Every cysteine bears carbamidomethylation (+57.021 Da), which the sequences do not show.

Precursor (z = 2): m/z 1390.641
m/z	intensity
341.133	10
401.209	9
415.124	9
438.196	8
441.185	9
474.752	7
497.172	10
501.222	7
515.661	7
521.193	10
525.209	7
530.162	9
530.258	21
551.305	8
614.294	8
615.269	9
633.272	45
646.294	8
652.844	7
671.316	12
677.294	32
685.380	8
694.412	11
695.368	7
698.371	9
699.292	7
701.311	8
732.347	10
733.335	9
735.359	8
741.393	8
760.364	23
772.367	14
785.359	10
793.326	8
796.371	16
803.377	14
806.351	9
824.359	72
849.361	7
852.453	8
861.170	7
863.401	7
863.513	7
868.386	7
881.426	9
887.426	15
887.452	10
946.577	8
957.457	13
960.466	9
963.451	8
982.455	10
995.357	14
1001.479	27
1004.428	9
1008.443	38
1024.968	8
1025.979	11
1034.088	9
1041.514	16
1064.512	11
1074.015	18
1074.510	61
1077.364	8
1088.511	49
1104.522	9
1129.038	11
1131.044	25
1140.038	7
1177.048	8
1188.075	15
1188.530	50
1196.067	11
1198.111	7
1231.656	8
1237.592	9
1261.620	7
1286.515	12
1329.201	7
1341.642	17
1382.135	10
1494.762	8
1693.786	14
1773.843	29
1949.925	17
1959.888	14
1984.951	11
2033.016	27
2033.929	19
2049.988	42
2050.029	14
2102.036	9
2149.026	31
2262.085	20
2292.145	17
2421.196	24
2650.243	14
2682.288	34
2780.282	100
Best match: SKNAEM[+15.9949]FPSPT[+79.9663]PPLVSPTAVIEEEN
Reliability: almost certain
Molecular formula: C118H187N28O45PS; Calculated monoisotopic mass: 2779.2663 Da; Intensity explained: 48%; Bond coverage: 12 of 24; Measured neutral mass: 2779.267 Da; Specificity: one end was not made by the enzyme
Ions assigned: 2780.282 = parent | 824.359 = b7 | 1074.510 = b20^2 | 1188.530 = b11-H3PO4 | 1088.511 = y10 | 633.272 = y5 | 1008.443 = b9 | 677.294 = b6 | 1001.479 = y9 | 1131.044 = b21^2 | 2421.196 = b23-H3PO4 | 760.364 = b7-CH4SO | 530.258 = b5 | 2292.145 = b22-H3PO4 | 1341.642 = parent-H3PO4^2 | 1959.888 = b18-H2O | 803.377 = y7 | 2050.029 = b20-H3PO4 | 1286.515 = b11 | 1984.951 = b19-CH4SO | 732.347 = y6 | 785.359 = y7-H2O | 1382.135 = parent-NH3^2 | 806.351 = b7-H2O | 401.209 = b4 | 615.269 = y5-H2O | 1494.762 = y14 | 1024.968 = b19^2 | 501.222 = internal-IEEE

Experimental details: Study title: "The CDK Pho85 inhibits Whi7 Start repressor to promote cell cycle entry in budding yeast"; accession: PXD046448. Species of origin: Saccharomyces cerevisiae. Phosphoproteomics of budding yeast comparing wild-type and pho85 deletion cells expressing GAL1-driven WHI7-HA induced with beta-estradiol. Whi7 was immunoprecipitated and phosphopeptides were enriched to find Pho85-dependent phosphorylation. Peptides were generated by digestion with trypsin.